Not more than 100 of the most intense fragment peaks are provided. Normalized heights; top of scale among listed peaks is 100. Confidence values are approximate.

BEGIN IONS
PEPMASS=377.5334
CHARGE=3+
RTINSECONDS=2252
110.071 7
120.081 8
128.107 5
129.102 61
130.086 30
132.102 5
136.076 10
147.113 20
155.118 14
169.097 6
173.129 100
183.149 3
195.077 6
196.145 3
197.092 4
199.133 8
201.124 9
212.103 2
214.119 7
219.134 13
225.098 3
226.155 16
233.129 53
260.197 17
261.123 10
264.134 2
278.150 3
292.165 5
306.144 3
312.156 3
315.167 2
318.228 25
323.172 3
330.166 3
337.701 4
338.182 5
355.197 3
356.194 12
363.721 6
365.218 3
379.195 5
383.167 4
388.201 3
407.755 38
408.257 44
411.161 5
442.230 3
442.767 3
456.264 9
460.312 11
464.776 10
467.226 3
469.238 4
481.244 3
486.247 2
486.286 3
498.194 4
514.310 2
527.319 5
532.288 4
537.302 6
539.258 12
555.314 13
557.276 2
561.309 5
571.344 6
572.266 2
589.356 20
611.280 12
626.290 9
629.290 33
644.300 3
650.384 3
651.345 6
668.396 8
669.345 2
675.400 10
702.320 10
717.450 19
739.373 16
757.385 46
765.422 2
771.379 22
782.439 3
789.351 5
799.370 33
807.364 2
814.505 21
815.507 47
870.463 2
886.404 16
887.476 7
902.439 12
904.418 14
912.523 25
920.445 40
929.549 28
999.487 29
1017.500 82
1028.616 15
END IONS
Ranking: {"LPYKGSEHSL": 0.99}
Mods: none
Chemical formula: C51H79N13O16
Explained intensity: 27%
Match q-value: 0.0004
Organism: Homo sapiens
Stretches of unproven order: S6-E7
Annotation: 1017.500 y9, 757.385 y7, 920.445 y8, 629.290 y6, 999.487 b9, 739.373 y7-H2O, 219.134 y2, 902.439 y8-H2O, 611.280 y6-H2O, 356.194 y3, 136.076 Imm-Y, 201.124 y2-H2O, 110.071 Imm-H, 338.182 y3-H2O, 379.195 y7(2+), 132.102 y1, 411.161 GSEH internal, 306.144 y6-H2O(2+), 183.149 a2, 388.201 b7(2+), 467.226 y4-H2O, 572.266 y5, 315.167 b6-NH3(2+)
Probable co-eluting peptide: TVNPKESILK/3 at m/z 376.89, with 147.113 y1, 260.197 y2, 460.312 y4, 589.356 y5, 717.450 y6, 814.505 y7

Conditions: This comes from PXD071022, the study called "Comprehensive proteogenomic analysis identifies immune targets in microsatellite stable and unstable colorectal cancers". Sampled organism(s): Homo sapiens. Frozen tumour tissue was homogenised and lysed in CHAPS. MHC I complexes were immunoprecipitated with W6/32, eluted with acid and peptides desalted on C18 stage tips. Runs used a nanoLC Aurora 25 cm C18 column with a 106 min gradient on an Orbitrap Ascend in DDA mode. Sample details: material: primary tumor tissue (colon); clinical group: colorectal adenocarcinoma; extract: HLA class I peptides (W6/32 immunoprecipitation). Protease: none. Tandem mass spectra were obtained on Orbitrap Ascend.